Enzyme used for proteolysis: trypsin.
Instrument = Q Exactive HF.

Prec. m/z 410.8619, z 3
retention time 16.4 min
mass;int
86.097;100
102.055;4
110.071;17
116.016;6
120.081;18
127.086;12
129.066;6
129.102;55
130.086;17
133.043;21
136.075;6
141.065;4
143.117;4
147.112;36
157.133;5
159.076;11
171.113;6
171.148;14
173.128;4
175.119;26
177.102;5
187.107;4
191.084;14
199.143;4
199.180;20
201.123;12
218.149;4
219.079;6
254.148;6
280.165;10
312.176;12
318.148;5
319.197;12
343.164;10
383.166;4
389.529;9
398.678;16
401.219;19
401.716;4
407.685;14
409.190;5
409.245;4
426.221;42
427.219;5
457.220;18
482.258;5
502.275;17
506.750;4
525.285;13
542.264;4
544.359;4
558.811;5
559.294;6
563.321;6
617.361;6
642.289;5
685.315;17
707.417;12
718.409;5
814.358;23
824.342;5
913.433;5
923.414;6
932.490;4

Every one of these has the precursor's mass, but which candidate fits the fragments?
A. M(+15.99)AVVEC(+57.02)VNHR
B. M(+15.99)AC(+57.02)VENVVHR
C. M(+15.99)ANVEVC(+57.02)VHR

A.

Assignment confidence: 0.99
Annotated peaks:
  102.055 imm. E
  110.071 imm. H
  133.043 imm. C(cam)
  175.119 y1
  191.084 a2
  219.079 b2
  254.148 b3-CH4SO
  312.176 y2
  318.148 b3
  343.164 y5(2+)
  389.529 p-CH4SO(3+)
  398.678 y6-H2O(2+)
  407.685 y6(2+)
  409.190 y3-NH3
  426.221 y3
  457.220 y7(2+)
  482.258 b5-CH4SO
  506.750 y8(2+)
  525.285 y4
  542.264 y9(2+)
  642.289 b6-CH4SO
  685.315 y5
  814.358 y6
  913.433 y7